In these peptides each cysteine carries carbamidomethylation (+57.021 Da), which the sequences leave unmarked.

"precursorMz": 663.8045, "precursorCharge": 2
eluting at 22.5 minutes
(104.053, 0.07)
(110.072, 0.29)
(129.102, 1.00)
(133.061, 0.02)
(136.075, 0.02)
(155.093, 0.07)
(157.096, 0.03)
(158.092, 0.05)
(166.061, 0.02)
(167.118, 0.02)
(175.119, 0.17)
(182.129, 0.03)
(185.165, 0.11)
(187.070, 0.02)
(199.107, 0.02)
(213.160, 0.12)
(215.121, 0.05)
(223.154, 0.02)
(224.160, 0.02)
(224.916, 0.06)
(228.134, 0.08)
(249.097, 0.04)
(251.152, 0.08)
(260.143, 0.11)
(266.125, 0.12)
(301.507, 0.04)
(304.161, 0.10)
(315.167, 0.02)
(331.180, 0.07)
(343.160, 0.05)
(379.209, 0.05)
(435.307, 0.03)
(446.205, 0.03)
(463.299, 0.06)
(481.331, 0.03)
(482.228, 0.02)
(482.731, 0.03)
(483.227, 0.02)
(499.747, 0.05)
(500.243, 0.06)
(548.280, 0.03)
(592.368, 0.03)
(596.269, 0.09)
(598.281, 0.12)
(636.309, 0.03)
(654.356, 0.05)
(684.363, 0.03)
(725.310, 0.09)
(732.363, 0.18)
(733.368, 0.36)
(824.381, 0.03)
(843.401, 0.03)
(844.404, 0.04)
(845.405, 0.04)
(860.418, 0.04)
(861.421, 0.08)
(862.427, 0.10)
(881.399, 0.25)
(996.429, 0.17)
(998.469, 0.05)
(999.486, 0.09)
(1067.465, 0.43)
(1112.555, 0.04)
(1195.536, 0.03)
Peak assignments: 175.119 y1+; 304.161 y2+; 596.269 y4+; 725.310 y5+; 824.381 y6+; 881.399 y7+; 996.429 y8+; 1067.465 y9+; 598.281 y10++; 260.143 b2+; 331.180 b3+; 446.205 b4+; 158.092 y1-NH3+; 315.167 internal-KAD; 343.160 internal-ADGV; 104.053 immonium M; 136.075 immonium Y
Assignment: MKADGVEYEER (almost certain)
PTMs: none; Chemical formula: C55H87N15O21S; Monoisotopic mass: 1325.5922 Da; Precursor error: +1.7 ppm; Backbone bonds with an ion: 9 of 10; Protein: DUF3516 domain-containing protein (OGH68_04570, A0ABY6I1G1); Protein positions: 586-596; Observed mass: 1325.594 Da; Order not fixed by the main ion series: Y8-E9

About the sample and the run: The origin of the sample is Streptomyces peucetius subsp. caesius. The industrial Streptomyces peucetius strain G001 was engineered with aclarubicin and rhodomycin pathway genes and a dnrS deletion to produce N,N-dimethylated anthracyclines. Label-free quantitative proteomics of the engineered strain MAG304, grown in E1 medium and harvested after 2, 3 or 4 days, was used to check whether the P450 DoxA is abundant enough. Enzymatic digestion was performed using trypsin. Measured on Q Exactive HF (HCD).